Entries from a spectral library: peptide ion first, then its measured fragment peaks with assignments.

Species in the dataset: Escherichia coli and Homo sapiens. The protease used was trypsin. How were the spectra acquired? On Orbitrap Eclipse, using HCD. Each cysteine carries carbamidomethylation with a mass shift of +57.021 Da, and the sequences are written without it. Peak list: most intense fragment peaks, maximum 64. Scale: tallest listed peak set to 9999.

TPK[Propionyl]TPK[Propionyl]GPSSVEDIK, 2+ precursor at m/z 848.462
1212.648 9999 (y11), 383.229 4355 (b3), 140.107 3527, 484.277 3486 (b4),
931.474 3296 (y9), 1313.697 2929 (y12), 953.459 2038, 606.828 1929 (y11(2+)),
282.181 1832 (int PK[Propionyl]), 260.197 1634 (y2), 365.218 1520 (b3-H2O), 466.266 1483 (b4-H2O),
797.939 1432 (y14(2+)), 472.252 1345, 874.453 1214 (y8), 839.454 1205 (precursor-H2O(2+)),
181.546 1189, 147.112 1088 (y1), 157.133 983, 129.102 965 (y1-H2O),
339.203 934 (int PK[Propionyl]G), 1115.596 825 (y10), 171.112 776 (a2), 923.405 753,
440.251 720 (int TPK[Propionyl]G), 504.267 667 (y4), 1436.726 591 (b13), 1054.508 580,
1497.818 546 (y13), 830.449 537, 1194.636 524 (y11-H2O), 199.180 509,
286.176 495 (int K[Propionyl]T), 243.108 493, 1066.544 478, 254.186 475 (int PK[Propionyl]-CO),
290.149 465, 375.224 462 (y3), 788.933 459 (y14-H2O(2+)), 199.107 456 (b2),
822.473 455 (b7), 227.175 453, 672.285 453, 219.112 423,
838.430 423, 690.369 420 (y6), 321.192 413, 1269.670 410,
765.452 408 (b6), 120.080 389, 1195.510 384, 130.086 377 (y1-NH3),
1096.438 361, 268.165 358 (int K[Propionyl]T-H2O), 740.407 351 (y13-H2O(2+)), 136.075 350,
1341.599 347, 422.240 342, 175.119 341, 523.287 331 (int PK[Propionyl]GPS),
169.133 329, 258.181 327 (int K[Propionyl]T-CO), 456.283 326 (a4), 749.412 322 (y13(2+))
How sure: 90%

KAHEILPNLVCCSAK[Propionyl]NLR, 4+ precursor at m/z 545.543
529.346 9999, 648.287 3938, 628.414 3845, 712.809 2455,
583.766 2352, 789.462 1931 (b7), 359.241 1820, 776.838 1576,
367.191 1503, 756.473 1461, 586.368 1456 (y4), 175.119 1428 (y1),
508.799 1413 (b9(2+)), 472.325 1310, 110.071 1153 (imm. H), 223.156 1139,
251.151 1116, 452.254 1094 (b8(2+)), 331.157 1048, 469.231 994,
657.405 983 (y5), 387.699 927, 774.389 917, 1064.496 909 (y8),
744.436 902 (y6), 937.452 886, 661.307 885, 120.081 785,
288.203 782 (y2), 353.194 767, 526.747 761, 140.107 709,
721.321 707, 713.467 706, 524.248 702, 610.302 695,
402.246 684 (y3), 733.375 681, 479.262 655, 692.409 647 (b6),
129.102 638, 739.447 625, 639.778 624, 792.352 617,
619.356 599, 634.291 590, 596.316 582, 879.432 575,
157.134 568, 133.043 560 (imm. C(cam)), 369.735 547, 526.253 535,
251.103 522, 240.098 515, 904.475 502 (y7), 902.545 497,
136.076 487, 212.103 474, 558.333 462 (b10(2+)), 703.803 438,
903.509 436 (b8), 731.390 431, 579.325 422 (b5), 325.188 410 (int LPN)
How sure: 90%

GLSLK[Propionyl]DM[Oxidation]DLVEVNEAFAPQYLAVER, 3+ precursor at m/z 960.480
975.526 9999 (y8), 1194.635 5580, 1046.560 5297 (y9), 181.550 3645,
1193.632 3513 (y10), 1265.674 3210, 140.107 3022, 175.119 2649 (y1),
244.093 2549, 1103.606 2494, 1159.626 2394, 1273.655 2272 (b11),
120.081 2235 (imm. F), 315.130 2164 (int NEA), 1144.612 2082 (b10), 1045.544 2054 (b9),
270.218 2043, 1044.539 2004, 129.102 1911, 1623.755 1876,
1143.608 1857, 226.119 1798, 1310.213 1730, 1124.110 1598,
1272.654 1492, 1277.672 1483, 1102.603 1467, 1412.661 1454,
1508.757 1449 (y13 isotope), 488.269 1448 (y8(2+)), 1202.667 1401, 808.408 1366 (b14(2+)),
1276.672 1349, 474.267 1345 (y4), 931.459 1345, 1264.672 1339 (y11),
136.075 1318 (imm. Y), 262.086 1268, 637.831 1241 (b11(2+) isotope), 750.415 1154 (y6),
596.351 1124, 1246.700 1107, 212.103 1106, 687.416 1091,
201.123 1077, 1372.720 1067 (b12), 1394.714 1005, 637.331 1003 (b11(2+)),
709.436 991, 343.162 930 (int EVN), 587.353 918 (y5), 1246.217 911,
1065.571 905, 1507.753 887 (y13), 298.212 851, 284.160 801,
229.118 798, 226.082 794, 333.188 787, 702.348 787,
325.151 779 (int EVN-H2O), 812.384 778, 1050.578 773, 157.133 768
How sure: 90%